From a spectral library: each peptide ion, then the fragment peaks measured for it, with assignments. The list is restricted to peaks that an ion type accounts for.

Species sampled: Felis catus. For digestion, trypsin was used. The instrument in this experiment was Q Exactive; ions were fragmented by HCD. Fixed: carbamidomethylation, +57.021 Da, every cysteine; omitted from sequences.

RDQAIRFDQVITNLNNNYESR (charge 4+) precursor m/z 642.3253
<pre>
{101.07, 194} <Q immonium>
{102.06, 189} <E immonium>
{120.08, 671} <F immonium>
{136.08, 813} <Y immonium>
{175.12, 409} <y1>
{200.10, 169} <internal QA>
{200.14, 178} <internal QV-CO>
{228.13, 277} <internal QV>
{262.15, 338} <y2>
{343.16, 84} <internal DQV>
{391.19, 301} <y3>
{481.93, 160} <b12(3+)>
{501.76, 492} <b8(2+)>
{554.26, 358} <y4>
{565.79, 661} <b9(2+)>
{615.32, 999} <b10(2+)>
{668.30, 286} <y5>
{671.87, 685} <b11(2+)>
{713.38, 272} <b12-H2O(2+)>
{722.39, 278} <b12(2+)>
{779.41, 988} <b13(2+)>
{782.34, 378} <y6>
{835.95, 179} <b14(2+)>
{879.36, 158} <y7-NH3>
{892.97, 88} <b15(2+)>
{896.37, 396} <y7>
</pre>
Chance of being right: 0.99

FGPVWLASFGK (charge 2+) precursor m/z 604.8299
<pre>
{120.08, 983} <F immonium>
{129.10, 287} <y1-H2O>
{130.09, 135} <y1-NH3>
{147.11, 152} <y1>
{159.09, 265} <W immonium>
{177.10, 68} <a2>
{204.13, 73} <y2>
{205.10, 138} <b2>
{254.15, 123} <internal GPV>
{351.20, 138} <y3>
{383.21, 70} <b4-H2O>
{438.24, 257} <y4>
{502.78, 226} <y9(2+)>
{509.27, 315} <y5>
{622.36, 357} <y6>
{808.43, 999} <y7>
{907.50, 194} <y8>
{1061.58, 162} <y10>
</pre>
Chance of being right: 0.99

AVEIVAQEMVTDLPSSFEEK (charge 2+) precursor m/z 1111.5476
<pre>
{130.09, 35} <y1-NH3>
{143.12, 190} <a2>
{147.11, 47} <y1>
{171.11, 408} <b2>
{200.10, 42} <internal AQ>
{213.16, 35} <internal IV>
{215.14, 62} <internal EI-CO>
{229.12, 49} <internal VE>
{243.13, 74} <internal EI>
{258.11, 48} <internal QE>
{258.14, 60} <y2-H2O>
{276.15, 68} <y2>
{284.20, 32} <internal IVA>
{299.17, 39} <internal VAQ>
{300.16, 801} <b3>
{324.19, 51} <internal VEI-H2O>
{329.15, 63} <internal AQE>
{342.20, 148} <internal VEI>
{385.25, 138} <a4>
{387.19, 80} <y3-H2O>
{395.23, 63} <b4-H2O>
{405.20, 93} <y3>
{413.24, 632} <b4>
{428.21, 42} <internal VAQE>
{512.31, 240} <b5>
{548.24, 59} <internal PSSFE>
{552.27, 78} <y4>
{583.35, 131} <b6>
{639.30, 109} <y5>
{677.28, 86} <internal PSSFEE>
{711.40, 59} <b7>
{726.33, 52} <y6>
{805.37, 58} <y7-H2O>
{823.38, 999} <y7>
{840.44, 169} <b8>
{936.46, 337} <y8>
{971.49, 106} <b9>
{1051.50, 150} <y9>
{1070.55, 37} <b10>
{1134.52, 33} <y10-H2O>
{1152.54, 357} <y10>
{1251.61, 179} <y11>
{1382.65, 147} <y12>
{1511.70, 83} <y13>
{1512.70, 86} <y13 isotope>
{1622.72, 47} <y14-NH3>
{1710.79, 81} <y15>
</pre>
Chance of being right: 0.99

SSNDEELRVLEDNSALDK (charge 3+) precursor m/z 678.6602
<pre>
{102.06, 394} <E immonium>
{129.10, 999} <y1-H2O>
{130.09, 198} <y1-NH3>
{147.08, 989} <a2>
{147.11, 432} <y1>
{157.06, 117} <b2-H2O>
{175.07, 738} <b2>
{202.08, 156} <internal SN>
{230.08, 209} <internal ND>
{244.13, 373} <y2-H2O>
{262.14, 460} <y2>
{375.22, 186} <y3>
{404.14, 100} <b4>
{446.26, 147} <y4>
{466.21, 92} <b8(2+)>
{533.29, 95} <y5>
{630.33, 228} <y11(2+)>
{647.34, 249} <y6>
{672.99, 91} <parent-NH3(3+)>
{686.88, 388} <y12(2+)>
{751.40, 448} <y13(2+)>
{762.36, 290} <y7>
{806.91, 152} <y14-H2O(2+)>
{815.92, 534} <y14(2+)>
{864.92, 103} <y15-NH3(2+)>
{873.43, 671} <y15(2+)>
{891.40, 426} <y8>
{921.94, 281} <y16-NH3(2+)>
{930.45, 998} <y16(2+)>
{964.96, 122} <y17-H2O(2+)>
{973.96, 127} <y17(2+)>
{1004.48, 148} <y9>
</pre>
Chance of being right: 0.99